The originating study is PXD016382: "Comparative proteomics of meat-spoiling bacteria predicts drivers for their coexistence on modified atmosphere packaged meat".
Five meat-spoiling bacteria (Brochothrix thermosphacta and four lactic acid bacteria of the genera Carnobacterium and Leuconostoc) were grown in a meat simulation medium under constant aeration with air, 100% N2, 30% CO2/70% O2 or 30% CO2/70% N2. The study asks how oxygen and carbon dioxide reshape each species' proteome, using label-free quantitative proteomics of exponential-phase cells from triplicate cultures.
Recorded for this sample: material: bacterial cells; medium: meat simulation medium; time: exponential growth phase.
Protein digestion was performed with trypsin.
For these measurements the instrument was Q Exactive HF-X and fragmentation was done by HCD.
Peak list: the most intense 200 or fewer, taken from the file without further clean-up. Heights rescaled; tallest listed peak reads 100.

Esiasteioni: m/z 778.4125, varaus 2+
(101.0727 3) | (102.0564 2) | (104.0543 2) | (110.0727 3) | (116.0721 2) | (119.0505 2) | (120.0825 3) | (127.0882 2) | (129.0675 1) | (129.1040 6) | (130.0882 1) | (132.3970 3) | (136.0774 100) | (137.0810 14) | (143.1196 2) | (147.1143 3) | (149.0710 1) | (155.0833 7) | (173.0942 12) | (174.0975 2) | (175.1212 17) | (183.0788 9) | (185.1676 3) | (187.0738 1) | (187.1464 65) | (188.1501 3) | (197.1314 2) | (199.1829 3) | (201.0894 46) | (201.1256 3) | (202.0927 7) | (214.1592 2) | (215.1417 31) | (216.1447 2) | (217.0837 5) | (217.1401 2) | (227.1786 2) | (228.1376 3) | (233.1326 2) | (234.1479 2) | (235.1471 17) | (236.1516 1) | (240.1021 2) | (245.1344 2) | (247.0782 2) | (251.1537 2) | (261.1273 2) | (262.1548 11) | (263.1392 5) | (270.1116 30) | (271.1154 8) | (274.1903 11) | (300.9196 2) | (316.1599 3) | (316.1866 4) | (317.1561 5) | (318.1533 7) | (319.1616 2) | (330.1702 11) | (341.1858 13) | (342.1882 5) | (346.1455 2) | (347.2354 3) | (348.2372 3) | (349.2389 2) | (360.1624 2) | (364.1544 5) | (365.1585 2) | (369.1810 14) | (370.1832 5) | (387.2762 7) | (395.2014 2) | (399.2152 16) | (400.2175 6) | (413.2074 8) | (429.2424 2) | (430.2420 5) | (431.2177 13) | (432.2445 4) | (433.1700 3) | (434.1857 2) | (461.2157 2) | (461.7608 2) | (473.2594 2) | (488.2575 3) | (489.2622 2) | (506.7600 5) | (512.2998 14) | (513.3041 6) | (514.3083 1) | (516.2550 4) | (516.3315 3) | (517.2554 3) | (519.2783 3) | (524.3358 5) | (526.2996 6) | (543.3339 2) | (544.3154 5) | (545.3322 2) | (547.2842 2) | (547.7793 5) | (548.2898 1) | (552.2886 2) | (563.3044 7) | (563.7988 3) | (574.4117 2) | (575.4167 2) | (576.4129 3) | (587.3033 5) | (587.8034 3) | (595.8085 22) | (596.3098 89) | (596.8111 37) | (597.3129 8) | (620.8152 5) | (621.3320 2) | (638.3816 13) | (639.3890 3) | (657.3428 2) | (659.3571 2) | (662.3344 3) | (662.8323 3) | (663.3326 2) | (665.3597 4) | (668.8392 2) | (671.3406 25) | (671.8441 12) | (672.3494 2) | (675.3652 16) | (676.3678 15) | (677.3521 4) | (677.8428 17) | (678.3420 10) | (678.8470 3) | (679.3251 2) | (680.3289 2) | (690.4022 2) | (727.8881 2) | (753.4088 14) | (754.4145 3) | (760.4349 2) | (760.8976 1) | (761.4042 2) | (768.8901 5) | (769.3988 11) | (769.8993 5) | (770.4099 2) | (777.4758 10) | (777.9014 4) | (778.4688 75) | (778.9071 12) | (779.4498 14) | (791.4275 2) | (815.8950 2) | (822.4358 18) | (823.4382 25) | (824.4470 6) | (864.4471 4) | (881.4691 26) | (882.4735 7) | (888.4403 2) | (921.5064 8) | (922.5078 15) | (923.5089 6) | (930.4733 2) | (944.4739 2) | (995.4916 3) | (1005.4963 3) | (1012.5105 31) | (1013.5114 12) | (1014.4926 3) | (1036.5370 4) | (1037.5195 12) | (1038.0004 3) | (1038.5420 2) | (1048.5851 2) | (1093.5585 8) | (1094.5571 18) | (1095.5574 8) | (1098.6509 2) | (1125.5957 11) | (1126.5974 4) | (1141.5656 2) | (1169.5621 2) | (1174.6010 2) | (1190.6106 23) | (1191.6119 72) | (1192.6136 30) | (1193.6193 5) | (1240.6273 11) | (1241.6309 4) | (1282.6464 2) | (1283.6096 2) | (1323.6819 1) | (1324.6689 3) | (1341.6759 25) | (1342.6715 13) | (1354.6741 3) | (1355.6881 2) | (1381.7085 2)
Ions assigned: 187.1464 = a2, 1012.5105 = y8, 215.1417 = b2, 881.4691 = y7, 671.3406 = y11²⁺, 1341.6759 = y11, 175.1212 = y1, 753.4088 = y6, 431.2177 = b4, 638.3816 = y5, 1342.6715 = y11 iso1, 671.8441 = y11²⁺ iso1, 1013.5114 = y8 iso1, 769.3988 = parent-H2O²⁺, 1240.6273 = y10, 274.1903 = y2, 330.1702 = int. ITD, 1125.5957 = y9, 413.2074 = b4-H2O, 563.3044 = y9²⁺, 882.4735 = y7 iso1, 387.2762 = y3, 620.8152 = y10²⁺, 506.7600 = y8²⁺, 769.8993 = parent-H2O²⁺ iso1, 524.3358 = y4, 1241.6309 = y10 iso1, 316.1866 = b3, 1126.5974 = y9 iso1, 864.4471 = y7-NH3, 662.8323 = y11-NH3²⁺, 101.0727 = imm(Q), 754.4145 = y6 iso1, 662.3344 = y11-H2O²⁺, 110.0727 = imm(H), 188.1501 = a2 iso1, 995.4916 = y8-NH3, 639.3890 = y5 iso1, 663.3326 = y11-NH3²⁺ iso1, 104.0543 = imm(M), 672.3494 = y11²⁺ iso2, 461.2157 = int. TDLM, 197.1314 = b2-H2O, 216.1447 = b2 iso1, 727.8881 = y12²⁺, 360.1624 = int. DLM
First choice: TITDLMQDNHIVR [99%]
Chemical formula: C65H110N20O22S
Theoretical neutral mass: 1554.7824 Da
Mass error: +18.0 ppm
Share of listed intensity explained: 27%
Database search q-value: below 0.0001
Stretches of unproven order: none